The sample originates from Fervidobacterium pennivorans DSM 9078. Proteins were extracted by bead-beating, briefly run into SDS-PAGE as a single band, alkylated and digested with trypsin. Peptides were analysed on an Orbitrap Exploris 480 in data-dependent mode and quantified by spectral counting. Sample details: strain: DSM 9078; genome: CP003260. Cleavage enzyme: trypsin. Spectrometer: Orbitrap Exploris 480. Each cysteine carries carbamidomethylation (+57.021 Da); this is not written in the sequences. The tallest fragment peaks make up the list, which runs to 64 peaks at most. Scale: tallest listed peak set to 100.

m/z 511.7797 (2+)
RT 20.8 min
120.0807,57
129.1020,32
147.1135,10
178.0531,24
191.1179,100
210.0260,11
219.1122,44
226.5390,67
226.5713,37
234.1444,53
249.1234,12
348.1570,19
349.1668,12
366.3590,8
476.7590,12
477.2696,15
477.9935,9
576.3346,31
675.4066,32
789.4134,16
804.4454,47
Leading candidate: AFEVVKDSK, 99%
PTMs: none
Monoisotopic mass: 1021.5444 Da
Protein: EF-hand domain-containing protein (Ferpe_1780, H9UE90)
Organism: Fervidobacterium pennivorans
Fragment ions:
120.0807,57 = immonium F
129.1020,32 = y1-H2O
147.1135,10 = y1
178.0531,24 = unassigned
191.1179,100 = a2
210.0260,11 = unassigned
219.1122,44 = b2
226.5390,67 = unassigned
226.5713,37 = unassigned
234.1444,53 = y2
249.1234,12 = unassigned
348.1570,19 = b3
349.1668,12 = y3
366.3590,8 = unassigned
476.7590,12 = unassigned
477.2696,15 = y4
477.9935,9 = unassigned
576.3346,31 = y5
675.4066,32 = y6
789.4134,16 = b7
804.4454,47 = y7